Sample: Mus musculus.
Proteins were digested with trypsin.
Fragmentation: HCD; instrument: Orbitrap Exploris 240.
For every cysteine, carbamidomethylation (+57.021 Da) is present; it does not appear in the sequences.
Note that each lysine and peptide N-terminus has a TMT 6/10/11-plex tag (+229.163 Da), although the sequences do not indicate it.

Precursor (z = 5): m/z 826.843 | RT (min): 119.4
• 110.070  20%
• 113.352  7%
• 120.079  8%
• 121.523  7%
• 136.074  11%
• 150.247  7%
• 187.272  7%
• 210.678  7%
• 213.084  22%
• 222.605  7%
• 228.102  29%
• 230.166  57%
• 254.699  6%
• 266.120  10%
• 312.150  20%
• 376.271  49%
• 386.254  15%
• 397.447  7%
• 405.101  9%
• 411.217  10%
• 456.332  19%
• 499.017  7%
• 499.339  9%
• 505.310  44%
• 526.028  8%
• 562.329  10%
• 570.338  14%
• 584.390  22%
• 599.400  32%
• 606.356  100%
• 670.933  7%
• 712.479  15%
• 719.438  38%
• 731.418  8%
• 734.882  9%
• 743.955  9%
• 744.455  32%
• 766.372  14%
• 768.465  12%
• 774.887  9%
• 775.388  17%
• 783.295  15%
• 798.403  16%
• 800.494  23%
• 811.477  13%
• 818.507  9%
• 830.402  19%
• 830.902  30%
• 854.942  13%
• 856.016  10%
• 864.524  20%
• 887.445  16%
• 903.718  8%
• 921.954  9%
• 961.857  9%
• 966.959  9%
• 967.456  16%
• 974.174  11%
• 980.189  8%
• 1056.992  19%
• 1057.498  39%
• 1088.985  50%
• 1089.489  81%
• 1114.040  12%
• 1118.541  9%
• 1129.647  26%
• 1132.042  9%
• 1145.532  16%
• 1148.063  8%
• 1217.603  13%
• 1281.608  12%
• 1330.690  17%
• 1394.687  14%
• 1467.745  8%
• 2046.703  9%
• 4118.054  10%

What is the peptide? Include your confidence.
ILQM(ox)EEEYIHQLCEDIIQLKPDVVITEK
Match probability: 0.99

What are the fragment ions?
  606.356 y3
  1089.489 b15^2 isotope
  230.166 tag ion
  1088.985 b15^2
  376.271 y1
  505.310 y2
  719.438 y4
  599.400 internal QLK
  830.902 b11^2 isotope
  1129.647 y8
  800.494 y10^2
  584.390 b3
  864.524 y11^2
  110.070 immonium H
  312.150 internal PDV
  456.332 b2
  830.402 b11^2
  1330.690 b9-64
  967.456 b13^2 isotope
  1145.532 b16^2
  712.479 internal IQLK
  1394.687 b9
  570.338 internal KPD
  766.372 b10^2
  1217.603 b8-64
  1281.608 b8
  136.074 immonium Y
  856.016 y11-17^2
  411.217 internal PDVV
  1118.541 b7
  743.955 y9^2
  818.507 y5
  966.959 b13^2
  405.101 internal CED
  1467.745 b10-64
  731.418 b4